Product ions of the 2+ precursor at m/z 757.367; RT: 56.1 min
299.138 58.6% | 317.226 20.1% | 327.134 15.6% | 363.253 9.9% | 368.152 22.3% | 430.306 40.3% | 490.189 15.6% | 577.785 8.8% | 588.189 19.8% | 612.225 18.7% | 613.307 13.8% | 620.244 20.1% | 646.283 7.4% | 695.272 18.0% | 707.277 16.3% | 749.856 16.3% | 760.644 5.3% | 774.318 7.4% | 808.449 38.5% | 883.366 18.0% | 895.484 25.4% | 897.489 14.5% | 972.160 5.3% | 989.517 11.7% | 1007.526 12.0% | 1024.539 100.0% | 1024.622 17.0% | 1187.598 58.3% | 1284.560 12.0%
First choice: YYYESNTYLLGK
Confidence in the match: 90%
Molecular formula: C72H100N14O22
Calculated mass: 1512.7137 Da
Matched intensity: 54%
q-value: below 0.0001
Source protein: Arginine--tRNA ligase (argS, A5FND6)
Neutral mass: 1512.719 Da
Order taken from the database: N6-Y8, L9-K12
Fragment assignments: 430.306 y4, 808.449 y7, 895.484 y8, 1024.539 y9, 1187.598 y10, 327.134 b2, 490.189 b3, 299.138 a2

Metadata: The origin of the sample is Flavobacterium johnsoniae. Proteolysis: trypsin. Acquired on timsTOF Pro.